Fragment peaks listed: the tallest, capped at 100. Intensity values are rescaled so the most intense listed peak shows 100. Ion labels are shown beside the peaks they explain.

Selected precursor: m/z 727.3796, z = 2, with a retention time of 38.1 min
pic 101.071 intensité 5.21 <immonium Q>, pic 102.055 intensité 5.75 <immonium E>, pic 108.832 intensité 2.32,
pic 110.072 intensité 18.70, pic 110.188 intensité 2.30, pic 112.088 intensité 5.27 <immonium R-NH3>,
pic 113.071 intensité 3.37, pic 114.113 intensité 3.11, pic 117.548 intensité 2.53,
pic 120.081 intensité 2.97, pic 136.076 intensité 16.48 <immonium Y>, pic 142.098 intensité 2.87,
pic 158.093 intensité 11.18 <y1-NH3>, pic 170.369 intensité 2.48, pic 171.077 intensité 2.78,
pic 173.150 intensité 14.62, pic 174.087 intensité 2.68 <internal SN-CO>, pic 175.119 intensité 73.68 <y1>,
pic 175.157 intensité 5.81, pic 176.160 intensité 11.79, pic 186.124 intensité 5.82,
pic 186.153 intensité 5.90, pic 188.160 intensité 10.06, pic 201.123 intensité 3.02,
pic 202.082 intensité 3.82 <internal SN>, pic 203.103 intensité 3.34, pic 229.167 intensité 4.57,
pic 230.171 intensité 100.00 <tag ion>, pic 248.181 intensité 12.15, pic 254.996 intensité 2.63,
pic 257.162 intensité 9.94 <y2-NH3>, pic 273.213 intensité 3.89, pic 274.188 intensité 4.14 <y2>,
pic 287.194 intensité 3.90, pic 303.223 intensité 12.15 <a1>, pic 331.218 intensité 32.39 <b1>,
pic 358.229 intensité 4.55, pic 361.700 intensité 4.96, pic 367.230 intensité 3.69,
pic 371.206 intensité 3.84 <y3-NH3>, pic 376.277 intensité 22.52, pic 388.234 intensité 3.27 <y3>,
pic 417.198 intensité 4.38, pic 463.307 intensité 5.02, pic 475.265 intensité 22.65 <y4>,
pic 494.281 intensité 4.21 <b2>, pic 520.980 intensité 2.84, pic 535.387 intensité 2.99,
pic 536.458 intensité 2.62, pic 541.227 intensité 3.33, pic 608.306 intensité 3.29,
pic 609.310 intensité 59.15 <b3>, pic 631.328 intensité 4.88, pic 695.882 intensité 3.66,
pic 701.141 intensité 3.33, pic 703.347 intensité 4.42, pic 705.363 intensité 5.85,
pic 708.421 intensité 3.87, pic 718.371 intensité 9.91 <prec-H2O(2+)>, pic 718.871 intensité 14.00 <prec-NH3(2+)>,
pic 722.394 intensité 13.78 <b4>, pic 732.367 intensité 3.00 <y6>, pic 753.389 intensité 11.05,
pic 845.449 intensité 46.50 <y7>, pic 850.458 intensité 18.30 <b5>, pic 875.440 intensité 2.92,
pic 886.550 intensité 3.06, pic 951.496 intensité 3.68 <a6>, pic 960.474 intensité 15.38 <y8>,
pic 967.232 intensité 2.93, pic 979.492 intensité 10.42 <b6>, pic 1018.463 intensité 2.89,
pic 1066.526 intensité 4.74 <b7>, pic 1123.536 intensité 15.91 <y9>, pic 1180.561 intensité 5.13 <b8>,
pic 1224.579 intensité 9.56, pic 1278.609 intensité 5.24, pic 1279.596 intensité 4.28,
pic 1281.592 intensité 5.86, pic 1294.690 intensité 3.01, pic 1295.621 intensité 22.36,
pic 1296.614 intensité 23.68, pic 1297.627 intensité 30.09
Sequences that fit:
- (tmt)-TYDLQESNVR (prob. 0.99)
Mods: a TMT 6/10/11-plex tag on the N-terminus | Elemental formula: C59[13C]4H101N16[15N]O22 | Precursor error: +2.4 ppm | Backbone bonds with an ion: 9 of 9 | Measured neutral mass: 1452.745 Da | Residues whose order the peaks leave open: none

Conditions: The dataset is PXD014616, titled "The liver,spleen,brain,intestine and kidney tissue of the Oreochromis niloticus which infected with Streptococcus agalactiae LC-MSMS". This sample is of Oreochromis niloticus niloticus origin. The sample: fraction: 5. enzyme=trypsin. The mass spectrometer used was Q Exactive, with HCD as the fragmentation method.